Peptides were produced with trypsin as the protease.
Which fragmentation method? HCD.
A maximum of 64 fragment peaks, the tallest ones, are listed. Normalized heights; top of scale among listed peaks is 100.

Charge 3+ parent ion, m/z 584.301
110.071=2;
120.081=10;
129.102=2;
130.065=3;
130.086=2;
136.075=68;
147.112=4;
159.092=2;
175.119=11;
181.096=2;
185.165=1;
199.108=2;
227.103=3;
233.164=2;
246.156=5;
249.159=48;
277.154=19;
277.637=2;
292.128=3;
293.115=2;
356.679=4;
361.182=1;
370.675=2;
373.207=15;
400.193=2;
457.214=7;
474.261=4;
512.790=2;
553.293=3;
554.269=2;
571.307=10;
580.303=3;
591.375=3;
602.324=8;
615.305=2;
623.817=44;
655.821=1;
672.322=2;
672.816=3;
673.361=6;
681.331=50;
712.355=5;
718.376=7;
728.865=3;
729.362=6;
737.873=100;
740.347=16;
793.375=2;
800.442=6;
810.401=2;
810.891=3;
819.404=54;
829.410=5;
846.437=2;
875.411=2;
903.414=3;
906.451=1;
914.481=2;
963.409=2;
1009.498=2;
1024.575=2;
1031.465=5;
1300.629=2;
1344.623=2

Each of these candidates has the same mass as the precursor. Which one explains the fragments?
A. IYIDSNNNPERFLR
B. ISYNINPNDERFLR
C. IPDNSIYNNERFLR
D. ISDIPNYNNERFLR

Choice A, IYIDSNNNPERFLR. Matched b and y ions by option: 8 for A, 4 for B, 4 for C and 5 for D.

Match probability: 0.99
Labelled peaks: 737.873 -> y12++, 136.075 -> immonium Y, 819.404 -> y13++, 681.331 -> y11++, 249.159 -> a2, 623.817 -> y10++, 277.154 -> b2, 175.119 -> y1, 120.081 -> immonium F, 800.442 -> y6-NH3, 729.362 -> y12-NH3++, 810.891 -> y13-NH3++, 672.816 -> y11-NH3++, 728.865 -> y12-H2O++, 591.375 -> y4, 227.103 -> PE internal, 580.303 -> y9++, 672.322 -> y11-H2O++, 199.108 -> PE-CO internal, 810.401 -> y13-H2O++, 914.481 -> y7-NH3, 615.305 -> y10-NH3++, 1344.623 -> y11-NH3
Likely also present: ARGDGPWYQFPTPEK, 3+, precursor 583.62. Ions: 147.112 -> y1, 373.207 -> y3, 400.193 -> b4, 457.214 -> b5, 554.269 -> b6, 571.307 -> y5, 718.376 -> y6, 740.347 -> b7, 846.437 -> y7, 903.414 -> b8, 1009.498 -> y8, 1031.465 -> b9